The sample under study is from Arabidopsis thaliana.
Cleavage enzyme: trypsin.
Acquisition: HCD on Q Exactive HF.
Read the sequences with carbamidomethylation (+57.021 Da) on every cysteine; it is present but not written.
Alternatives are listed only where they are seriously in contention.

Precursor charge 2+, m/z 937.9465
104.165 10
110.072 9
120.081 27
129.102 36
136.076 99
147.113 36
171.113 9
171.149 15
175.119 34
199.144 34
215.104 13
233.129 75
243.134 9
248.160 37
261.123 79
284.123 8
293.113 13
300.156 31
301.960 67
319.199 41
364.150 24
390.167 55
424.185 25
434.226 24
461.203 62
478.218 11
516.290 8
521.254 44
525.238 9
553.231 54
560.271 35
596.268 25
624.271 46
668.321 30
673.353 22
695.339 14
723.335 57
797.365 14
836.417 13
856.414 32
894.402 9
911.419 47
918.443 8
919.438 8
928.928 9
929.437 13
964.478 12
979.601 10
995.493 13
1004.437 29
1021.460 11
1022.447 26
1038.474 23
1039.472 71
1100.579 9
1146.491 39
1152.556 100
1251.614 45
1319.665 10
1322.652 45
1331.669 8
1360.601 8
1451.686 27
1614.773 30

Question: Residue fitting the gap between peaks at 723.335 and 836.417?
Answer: The spacing comes out at 113.082. That corresponds to leucine or isoleucine (L/I), residue mass 113.084.

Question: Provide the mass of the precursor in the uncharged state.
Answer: 1873.878 Da, which is the difference m/z − 1.00728 multiplied by 2.

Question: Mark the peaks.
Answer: 147.113 = y(1) +K, 248.160 = y(2) +T, 319.199 = y(3) +A, 434.226 = y(4) +D, 521.254 = y(5) +S, 668.321 = y(6) +F, 797.365 = y(7) +E, 911.419 = y(8) +N, 1039.472 = y(9) +Q, 1152.556 = y(10) +L, 1251.614 = y(11) +V, 1322.652 = y(12) +A, 1451.686 = y(13) +E, 1614.773 = y(14) +Y, 856.414 = y(15)^2 +P, 261.123 = b(2) +YP, 424.185 = b(3) +Y, 553.231 = b(4) +E, 624.271 = b(5) +A, 723.335 = b(6) +V, 836.417 = b(7) +L, 964.478 = b(8) +Q, 129.102 = y(1)-H2O, 1021.460 = y(9)-H2O, 1022.447 = y(9)-NH3, 233.129 = a(2), 525.238 = a(4), 596.268 = a(5), 695.339 = a(6), 928.928 = prec-H2O^2, 929.437 = prec-NH3^2, 171.113 = internal AV, 293.113 = internal YE, 300.156 = internal EAV, 364.150 = internal YEA, 390.167 = internal PYE, 461.203 = internal PYEA, 560.271 = internal PYEAV, 673.353 = internal PYEAVL, 120.081 = F immonium, 136.076 = Y immonium

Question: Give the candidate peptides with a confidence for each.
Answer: YPYEAVLQNEFSDATK (very strong)

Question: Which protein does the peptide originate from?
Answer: ABC transporter G family member 1 (ABCG1, O80946), residues 634 to 649; the same sequence is also encoded elsewhere (other genes: 2).

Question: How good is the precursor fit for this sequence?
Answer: The error is +2.7 ppm, given a calculated m/z of 937.9440.